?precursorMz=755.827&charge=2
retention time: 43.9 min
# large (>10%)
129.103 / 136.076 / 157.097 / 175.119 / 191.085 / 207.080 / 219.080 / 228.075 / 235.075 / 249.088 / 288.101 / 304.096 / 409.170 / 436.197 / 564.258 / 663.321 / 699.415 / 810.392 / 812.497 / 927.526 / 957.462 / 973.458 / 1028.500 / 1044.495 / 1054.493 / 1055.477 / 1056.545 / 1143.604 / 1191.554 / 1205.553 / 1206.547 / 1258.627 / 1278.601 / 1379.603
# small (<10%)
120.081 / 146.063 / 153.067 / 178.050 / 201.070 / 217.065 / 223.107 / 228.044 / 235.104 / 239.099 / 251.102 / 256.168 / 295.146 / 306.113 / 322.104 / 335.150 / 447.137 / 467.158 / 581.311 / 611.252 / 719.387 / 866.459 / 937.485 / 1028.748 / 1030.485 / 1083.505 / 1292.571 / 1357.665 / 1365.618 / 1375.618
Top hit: M[+15.9949]ASPPESDGFSDVR [0.60]
Neutral mass: 1509.639 Da
Fragment annotation: y6-NH3 = 663.32; b3-H2O = 288.10; a2 = 191.09; b2 = 219.08; y1 = 175.12; y11 13C = 1206.55; y11 = 1205.55; y12 = 1292.57; imm. F = 120.08; b2-H2O = 201.07; b6-H2O = 611.25; b3 = 306.11

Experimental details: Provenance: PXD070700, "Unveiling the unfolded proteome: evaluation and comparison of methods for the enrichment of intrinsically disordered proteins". organism=Homo sapiens. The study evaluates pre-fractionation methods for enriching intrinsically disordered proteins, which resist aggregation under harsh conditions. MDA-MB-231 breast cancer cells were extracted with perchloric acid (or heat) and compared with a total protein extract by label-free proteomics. Sample details: strain: MDA-MB-231; material: cells; health: breast adenocarcinoma; medium: DMEM with 10% fetal bovine serum; extract: perchloric acid extraction (5%). The protease used was trypsin. The spectra come from Orbitrap Exploris 240, and fragmentation was by HCD.